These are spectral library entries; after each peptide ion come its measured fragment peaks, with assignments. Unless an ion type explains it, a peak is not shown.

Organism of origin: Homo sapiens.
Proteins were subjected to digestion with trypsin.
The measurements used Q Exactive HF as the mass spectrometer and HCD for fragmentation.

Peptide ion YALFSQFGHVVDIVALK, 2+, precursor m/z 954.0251
136.076 <27> immonium Y
147.113 <52> y1
207.113 <26> a2
233.165 <10> int LF-CO
235.108 <100> b2
242.187 <9> y2-H2O
260.197 <47> y2
261.160 <9> int LF
331.235 <60> y3
348.193 <68> b3
363.170 <9> int FSQ
430.302 <28> y4
467.266 <16> a4
495.264 <11> b4
543.387 <28> y5
654.874 <9> y12-NH3++
658.420 <18> y6
682.836 <43> b12++
706.900 <27> y13++
739.379 <9> b13++
757.485 <27> y7
780.434 <32> y14++
836.977 <23> y15++
837.478 <27> y15++ isotope
856.553 <24> y8
993.614 <25> y9
1050.634 <70> y10
1122.571 <11> a10
1150.570 <26> b10
1197.700 <53> y11
1249.643 <21> b11
1308.738 <13> y12-NH3
1325.766 <16> y12
1364.668 <63> b12
1412.796 <59> y13
1477.755 <31> b13
1559.855 <24> y14
1576.821 <25> b14
1647.858 <24> b15
1648.864 <28> b15 isotope
How sure: 99%